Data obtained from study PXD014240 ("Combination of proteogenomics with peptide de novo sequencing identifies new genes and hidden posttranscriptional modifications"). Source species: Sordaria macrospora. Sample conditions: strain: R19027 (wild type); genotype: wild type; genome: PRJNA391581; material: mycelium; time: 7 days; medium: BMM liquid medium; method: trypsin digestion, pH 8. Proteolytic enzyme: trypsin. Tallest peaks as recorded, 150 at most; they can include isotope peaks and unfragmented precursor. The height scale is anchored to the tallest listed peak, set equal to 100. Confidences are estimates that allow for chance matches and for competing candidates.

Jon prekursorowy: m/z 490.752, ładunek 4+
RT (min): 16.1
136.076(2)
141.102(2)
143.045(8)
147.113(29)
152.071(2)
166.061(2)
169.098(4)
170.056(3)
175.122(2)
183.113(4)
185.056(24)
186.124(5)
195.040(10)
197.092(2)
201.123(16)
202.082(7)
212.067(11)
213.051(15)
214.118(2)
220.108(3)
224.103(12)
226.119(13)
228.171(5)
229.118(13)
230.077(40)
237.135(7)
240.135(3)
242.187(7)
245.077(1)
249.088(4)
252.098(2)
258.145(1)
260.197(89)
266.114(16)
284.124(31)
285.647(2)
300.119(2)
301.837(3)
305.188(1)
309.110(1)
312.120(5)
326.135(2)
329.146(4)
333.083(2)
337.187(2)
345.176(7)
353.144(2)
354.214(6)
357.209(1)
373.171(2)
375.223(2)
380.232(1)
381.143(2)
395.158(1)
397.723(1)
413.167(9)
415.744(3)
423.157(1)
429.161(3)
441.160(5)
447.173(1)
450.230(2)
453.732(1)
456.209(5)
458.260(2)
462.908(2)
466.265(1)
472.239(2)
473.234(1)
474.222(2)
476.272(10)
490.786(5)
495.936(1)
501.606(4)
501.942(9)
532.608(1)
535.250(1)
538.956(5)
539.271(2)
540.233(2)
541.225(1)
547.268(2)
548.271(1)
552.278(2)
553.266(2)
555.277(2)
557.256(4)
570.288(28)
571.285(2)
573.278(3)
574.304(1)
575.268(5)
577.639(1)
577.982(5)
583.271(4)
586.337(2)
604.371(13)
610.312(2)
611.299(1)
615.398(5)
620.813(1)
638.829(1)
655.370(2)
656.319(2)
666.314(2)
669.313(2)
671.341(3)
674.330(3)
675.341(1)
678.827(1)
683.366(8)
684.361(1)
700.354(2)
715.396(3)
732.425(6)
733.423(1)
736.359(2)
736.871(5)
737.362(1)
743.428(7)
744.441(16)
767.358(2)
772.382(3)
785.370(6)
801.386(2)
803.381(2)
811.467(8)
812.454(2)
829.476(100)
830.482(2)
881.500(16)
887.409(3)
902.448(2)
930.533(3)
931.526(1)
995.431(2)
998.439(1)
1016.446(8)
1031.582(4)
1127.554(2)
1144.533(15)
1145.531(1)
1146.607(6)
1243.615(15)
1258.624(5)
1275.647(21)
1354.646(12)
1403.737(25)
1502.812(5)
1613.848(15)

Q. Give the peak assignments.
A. 147.11 is y1+, 186.12 is int NV-CO, 201.12 is int VE-CO, 202.08 is a2+, 212.07 is b2-H2O+, 213.05 is b2-NH3+, 214.12 is int NV, 226.12 is int PQ, 228.17 is int VK, 229.12 is int VE, 230.08 is b2+, 240.14 is int KE-H2O, 242.19 is y2-H2O+, 245.08 is int ED, 258.15 is int KE, 260.20 is y2+, 312.12 is b3-NH3+, 329.15 is b3+, 345.18 is int KTD, 354.21 is int PQK, 357.21 is y3-H2O+, 373.17 is int KED, 375.22 is y3+, 441.16 is b4-NH3+, 447.17 is int EDTT, 456.21 is b8-H2O++, 458.26 is y4-H2O+, 472.24 is int VKED, 473.23 is int QKTD, 474.22 is int KEDT, 476.27 is y4+, 501.61 is y13+++, 540.23 is b5-NH3+, 557.26 is b5+, 570.29 is int PQKTD, 577.64 is y15+++, 604.37 is y5+, 678.83 is b12++, 715.40 is y6-NH3+, 732.43 is y6+, 733.42 is y6+ isotope, 811.47 is y7-H2O+, 812.45 is y7-NH3+, 829.48 is y7+, 830.48 is y7+ isotope, 930.53 is y8+, 1031.58 is y9+, 1146.61 is y10+, 1258.62 is y11-NH3+, 1275.65 is y11+, 1403.74 is y12+, 1502.81 is y13+, 1613.85 is y14-H2O+

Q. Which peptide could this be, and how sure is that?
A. {"DNVEVKEDTTPQKTDLK": "very strong"}